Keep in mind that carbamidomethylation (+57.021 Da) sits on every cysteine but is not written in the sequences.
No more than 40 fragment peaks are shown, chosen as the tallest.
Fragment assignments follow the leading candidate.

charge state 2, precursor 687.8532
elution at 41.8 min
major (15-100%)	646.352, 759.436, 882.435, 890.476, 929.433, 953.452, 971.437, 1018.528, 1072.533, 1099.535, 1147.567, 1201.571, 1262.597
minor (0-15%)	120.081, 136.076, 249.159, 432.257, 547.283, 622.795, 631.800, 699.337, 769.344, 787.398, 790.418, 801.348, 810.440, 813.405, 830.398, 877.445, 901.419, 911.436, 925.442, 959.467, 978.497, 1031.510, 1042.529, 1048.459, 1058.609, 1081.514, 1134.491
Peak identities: 432.257 is y(4) | 547.283 is y(5) +D | 646.352 is y(6) +V | 759.436 is y(7) +L | 890.476 is y(8) +M | 1018.528 is y(9) +Q | 1147.567 is y(10) +E | 1042.529 is b(10) | 925.442 is b(9)-H2O
Candidates:
1. GAVEQMLVDVASR - 99%
Modifications: none | Molecular formula: C57H99N17O20S | Monoisotopic mass: 1373.6973 Da | Bond coverage: 8 of 12 | From protein: DNA-directed RNA polymerase I subunit rpa49 (PPAR00522_LOCUS1616, A0A7S0URT1) | Position in protein: 176-188 | Measured neutral mass: 1373.692 Da | Stretches of unproven order: G1-V3, A11-R13

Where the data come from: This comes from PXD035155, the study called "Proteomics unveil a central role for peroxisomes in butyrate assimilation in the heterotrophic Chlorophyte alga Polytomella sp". Taxonomy: Polytomella sp. SAG 198.80. The sample: strain: SAG 198.80; material: cells; medium: HBP medium with butyrate (1 gC/L); time: exponential growth phase. Proteins were subjected to digestion with trypsin. The mass spectrometer was Q Exactive HF.